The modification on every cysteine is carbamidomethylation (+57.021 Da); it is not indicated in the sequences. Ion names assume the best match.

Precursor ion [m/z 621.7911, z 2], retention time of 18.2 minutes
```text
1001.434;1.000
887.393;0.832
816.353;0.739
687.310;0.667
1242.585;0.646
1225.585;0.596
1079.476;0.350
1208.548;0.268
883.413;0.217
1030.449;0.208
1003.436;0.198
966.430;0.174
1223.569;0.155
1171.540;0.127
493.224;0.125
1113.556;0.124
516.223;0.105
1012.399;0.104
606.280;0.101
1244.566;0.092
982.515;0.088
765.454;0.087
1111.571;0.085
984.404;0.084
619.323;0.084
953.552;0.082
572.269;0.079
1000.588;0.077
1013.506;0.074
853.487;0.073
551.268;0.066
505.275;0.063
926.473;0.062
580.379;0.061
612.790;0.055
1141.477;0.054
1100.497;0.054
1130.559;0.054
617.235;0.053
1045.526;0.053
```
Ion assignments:
1001.434	y8
887.393	y7
816.353	y6
687.310	y5
1242.585	p
1171.540	y10
984.404	y8-17
612.790	p-18^2
1100.497	y9
Putative peptide: AAVNAEFDSYR
Probability: 99%
Mods: none
Precursor mass error: -0.0 ppm
Intensity explained: 51%
Backbone bonds with an ion: 6 of 10
Residues the ladder does not order: F7-R11

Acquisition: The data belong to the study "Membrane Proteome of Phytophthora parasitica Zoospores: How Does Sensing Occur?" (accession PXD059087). The sample was sourced from Phytophthora nicotianae. Sample details: material: zoospore flagella membrane fraction; time: zoospore stage; medium: V8 liquid medium, then 2% water agar for 7 days, zoospores released in water; extract: membrane-enriched (Mem-PER), SDS-PAGE gel band in-gel tryptic digest. Proteolysis: trypsin. For these measurements the instrument was timsTOF Pro.